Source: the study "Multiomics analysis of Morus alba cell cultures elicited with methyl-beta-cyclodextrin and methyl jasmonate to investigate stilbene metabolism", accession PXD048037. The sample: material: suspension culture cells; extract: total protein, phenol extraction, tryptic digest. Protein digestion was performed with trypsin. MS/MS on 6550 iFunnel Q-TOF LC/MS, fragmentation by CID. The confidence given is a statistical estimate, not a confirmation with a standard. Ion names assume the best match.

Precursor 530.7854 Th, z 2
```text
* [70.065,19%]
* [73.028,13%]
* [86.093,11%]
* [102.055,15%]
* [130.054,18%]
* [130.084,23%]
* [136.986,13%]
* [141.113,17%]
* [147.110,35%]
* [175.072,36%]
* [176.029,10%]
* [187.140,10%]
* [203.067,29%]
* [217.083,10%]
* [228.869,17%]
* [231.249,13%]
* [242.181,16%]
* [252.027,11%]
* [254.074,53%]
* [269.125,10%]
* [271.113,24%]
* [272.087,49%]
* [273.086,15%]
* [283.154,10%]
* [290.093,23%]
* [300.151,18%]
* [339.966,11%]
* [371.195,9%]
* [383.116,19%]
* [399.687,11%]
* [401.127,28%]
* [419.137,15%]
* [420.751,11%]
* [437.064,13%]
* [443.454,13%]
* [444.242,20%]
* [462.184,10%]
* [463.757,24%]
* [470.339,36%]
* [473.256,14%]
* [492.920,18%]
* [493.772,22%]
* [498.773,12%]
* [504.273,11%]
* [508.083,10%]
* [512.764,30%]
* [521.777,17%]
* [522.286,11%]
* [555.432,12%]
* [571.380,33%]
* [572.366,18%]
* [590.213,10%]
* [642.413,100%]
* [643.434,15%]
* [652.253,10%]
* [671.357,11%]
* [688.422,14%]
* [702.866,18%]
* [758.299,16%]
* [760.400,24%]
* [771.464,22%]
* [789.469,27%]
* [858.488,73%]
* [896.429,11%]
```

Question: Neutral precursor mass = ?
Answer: Neutral mass = 2 × (m/z − 1.00728) = 1059.556 Da.

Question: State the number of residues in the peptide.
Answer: Residue count: 10.

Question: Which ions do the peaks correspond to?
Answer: 70.07 (Imm-P); 102.06 (Imm-E); 130.08 (y1-NH3); 175.07 (a2); 203.07 (b2); 217.08 (int SE); 272.09 (b3-H2O); 290.09 (b3); 401.13 (b4-H2O); 419.14 (b4); 420.75 (y8-H2O++); 470.34 (y4); 521.78 (parent-H2O++); 571.38 (y5); 642.41 (y6); 771.46 (y7); 858.49 (y8); 896.43 (b9-H2O)

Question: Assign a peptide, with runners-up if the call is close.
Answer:
#1 DSSEATPLLK (90%)